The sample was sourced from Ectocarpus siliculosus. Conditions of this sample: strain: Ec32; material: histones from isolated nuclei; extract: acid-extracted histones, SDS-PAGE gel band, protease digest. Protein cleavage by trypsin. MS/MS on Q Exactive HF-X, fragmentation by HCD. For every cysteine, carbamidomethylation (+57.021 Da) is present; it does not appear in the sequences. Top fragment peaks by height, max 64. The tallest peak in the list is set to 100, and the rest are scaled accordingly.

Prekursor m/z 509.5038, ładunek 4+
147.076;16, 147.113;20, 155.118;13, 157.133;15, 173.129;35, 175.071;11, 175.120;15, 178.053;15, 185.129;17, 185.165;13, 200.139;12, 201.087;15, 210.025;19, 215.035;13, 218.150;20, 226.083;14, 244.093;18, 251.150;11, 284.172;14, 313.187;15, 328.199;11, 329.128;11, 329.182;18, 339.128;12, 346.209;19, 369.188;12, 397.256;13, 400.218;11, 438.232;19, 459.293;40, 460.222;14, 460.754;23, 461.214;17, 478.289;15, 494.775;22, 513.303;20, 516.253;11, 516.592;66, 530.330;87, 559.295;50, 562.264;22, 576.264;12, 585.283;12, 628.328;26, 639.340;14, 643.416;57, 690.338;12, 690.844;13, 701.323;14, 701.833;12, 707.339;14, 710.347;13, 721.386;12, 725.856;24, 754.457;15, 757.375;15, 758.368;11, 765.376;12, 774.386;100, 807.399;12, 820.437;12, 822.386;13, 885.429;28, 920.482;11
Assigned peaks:
| m/z | ion |
|---|---|
| 147.113 | y1 +K |
| 284.172 | y2 +H |
| 397.256 | y3 +I |
| 690.338 | y11 2+ |
| 725.856 | y12 2+ +A |
| 774.386 | y13 2+ +P |
| 516.592 | y13 3+ |
| 201.087 | b2 +(ac)-AS |
| 585.283 | b6 |
| 765.376 | y13-H2O 2+ |
| 329.128 | int PAC |
| 690.844 | y11 2+ isotope |
Top hit: (ac)-ASSSLPACLHAKEEDIHK (good, 90%)
PTMs: acetylation on the N-terminus
Molecular formula: C86H139N25O30S
Cleavages seen: 7 of 17
Taxon: Ectocarpus siliculosus
Precursor neutral mass: 2033.986 Da
Order taken from the database: A1-S2, S3-L5, C8-D15
Apparently also in the isolation window: AKEALDEQLALQAK (3+), giving b2 200.139, y2 218.150, b3 329.182, y3 346.209, b4 400.218, y4 459.293, b5 513.303, y5 530.330, b6 628.328, y6 643.416, b7 757.375, b8 885.429